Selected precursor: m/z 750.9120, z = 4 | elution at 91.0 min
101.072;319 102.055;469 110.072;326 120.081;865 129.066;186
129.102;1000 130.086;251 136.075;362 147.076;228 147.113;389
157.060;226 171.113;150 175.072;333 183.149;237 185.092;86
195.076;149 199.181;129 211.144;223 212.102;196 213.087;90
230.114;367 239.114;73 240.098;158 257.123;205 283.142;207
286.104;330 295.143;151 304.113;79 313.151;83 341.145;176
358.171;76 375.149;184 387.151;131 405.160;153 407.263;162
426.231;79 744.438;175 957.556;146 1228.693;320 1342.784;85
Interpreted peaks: 147.113: y1 +K; 407.263: y3 +FL; 744.438: y6 +HTV; 957.556: y8 +NV; 1228.693: y11 +GTL; 175.072: b2 +SS; 304.113: b3 +E; 405.160: b4 +T; 129.102: y1-H2O; 130.086: y1-NH3; 157.060: b2-H2O; 286.104: b3-H2O; 387.151: b4-H2O; 147.076: a2; 171.113: int. IG; 183.149: int. PL-CO; 211.144: int. PL; 212.102: int. PN; 230.114: int. TQ; 239.114: int. HT; 257.123: int. QQ; 313.151: int. PNT; 358.171: int. TQQ; 426.231: int. QPLS; 101.072: imm. Q; 102.055: imm. E; 110.072: imm. H; 120.081: imm. F
Leading candidate: SSETQQPLSFKPNTLIGTLNVHTVFLK isolated at M+1
ID confidence: strong
PTMs: none
Formula: C136H219N35O41
Monoisotopic mass: 2998.6128 Da
Protein's organism: Homo sapiens
Precursor neutral mass: 2999.619 Da (M+1 peak)

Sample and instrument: The biological source of the sample is Homo sapiens. Experimental condition: material: colon tissue; method: LC-MS/MS, Q Exactive HF. The protease used was trypsin. Dissociation method: HCD.